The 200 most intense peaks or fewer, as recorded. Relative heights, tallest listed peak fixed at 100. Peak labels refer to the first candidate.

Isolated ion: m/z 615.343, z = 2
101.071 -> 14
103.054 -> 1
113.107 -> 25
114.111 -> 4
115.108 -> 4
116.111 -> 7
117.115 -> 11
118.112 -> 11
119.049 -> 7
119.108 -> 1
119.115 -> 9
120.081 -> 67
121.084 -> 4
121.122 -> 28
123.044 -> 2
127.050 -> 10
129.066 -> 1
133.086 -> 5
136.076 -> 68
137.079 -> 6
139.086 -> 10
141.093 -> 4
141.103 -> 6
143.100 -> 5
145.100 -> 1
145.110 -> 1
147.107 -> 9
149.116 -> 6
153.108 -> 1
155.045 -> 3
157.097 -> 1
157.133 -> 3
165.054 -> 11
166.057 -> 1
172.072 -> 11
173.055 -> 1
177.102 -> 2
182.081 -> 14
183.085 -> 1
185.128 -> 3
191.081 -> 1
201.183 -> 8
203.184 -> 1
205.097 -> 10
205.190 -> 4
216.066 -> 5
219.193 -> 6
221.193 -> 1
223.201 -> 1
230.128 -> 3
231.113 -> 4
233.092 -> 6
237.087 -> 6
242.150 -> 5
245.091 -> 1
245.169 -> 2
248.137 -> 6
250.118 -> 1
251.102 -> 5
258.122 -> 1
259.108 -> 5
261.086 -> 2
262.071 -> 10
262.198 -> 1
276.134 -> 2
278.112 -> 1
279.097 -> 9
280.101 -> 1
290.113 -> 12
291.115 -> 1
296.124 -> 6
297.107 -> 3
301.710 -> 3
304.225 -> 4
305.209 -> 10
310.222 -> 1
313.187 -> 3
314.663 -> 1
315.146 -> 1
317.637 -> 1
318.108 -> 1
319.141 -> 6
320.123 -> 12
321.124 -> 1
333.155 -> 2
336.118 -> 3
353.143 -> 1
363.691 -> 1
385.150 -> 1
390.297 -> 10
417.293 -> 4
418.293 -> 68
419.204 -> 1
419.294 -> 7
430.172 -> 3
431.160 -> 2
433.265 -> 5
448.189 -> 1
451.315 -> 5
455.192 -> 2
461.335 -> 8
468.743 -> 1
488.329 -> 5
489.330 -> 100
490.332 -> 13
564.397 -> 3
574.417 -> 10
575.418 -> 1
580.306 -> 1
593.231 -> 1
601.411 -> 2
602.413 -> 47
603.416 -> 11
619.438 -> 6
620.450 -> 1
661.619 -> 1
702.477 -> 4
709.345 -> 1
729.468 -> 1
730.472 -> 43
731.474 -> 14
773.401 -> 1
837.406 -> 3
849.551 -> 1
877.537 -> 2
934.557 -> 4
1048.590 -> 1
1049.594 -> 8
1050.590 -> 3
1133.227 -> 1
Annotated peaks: {"101.071": "Imm-Q", "113.107": "tag reporter", "114.111": "tag reporter", "115.108": "tag reporter", "116.111": "tag reporter", "117.115": "tag reporter", "118.112": "tag reporter", "119.108": "tag reporter", "119.115": "tag reporter", "121.122": "tag reporter", "136.076": "Imm-Y", "137.079": "Imm-Y iso1", "157.133": "int AI-CO", "172.072": "int GN", "177.102": "int FG-CO", "182.081": "y1", "183.085": "y1 iso1", "185.128": "int AI", "205.097": "int FG", "242.150": "int IQ", "248.137": "int QF-CO", "276.134": "int QF", "278.112": "y2-H2O", "279.097": "y2-NH3", "280.101": "y2-NH3 iso1", "296.124": "y2", "305.209": "cleaved tag", "313.187": "int AIQ", "333.155": "int QFG", "336.118": "y3-NH3", "353.143": "y3", "390.297": "a1", "418.293": "b1", "419.294": "b1 iso1", "461.335": "a2", "489.330": "b2", "490.332": "b2 iso1", "574.417": "a3", "575.418": "a3 iso1", "602.413": "b3", "603.416": "b3 iso1", "702.477": "a4", "730.472": "b4", "731.474": "b4 iso1", "877.537": "b5", "934.557": "b6"}
Proposed peptides:
1) [iTRAQ8plex]-LAIQFGNY	0.99
Modifications: an iTRAQ 8-plex tag on the N-terminus
Matched intensity: 64%
Backbone bonds with an ion: 7 of 7
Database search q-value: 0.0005
Protein's organism: Homo sapiens
Cleavage: one end was not made by the enzyme
Order not shown by the fragments: none

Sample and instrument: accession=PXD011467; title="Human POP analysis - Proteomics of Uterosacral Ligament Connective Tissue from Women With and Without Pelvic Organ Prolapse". The sample under study is from Homo sapiens. Protease: trypsin. The instrument in this experiment was Q Exactive.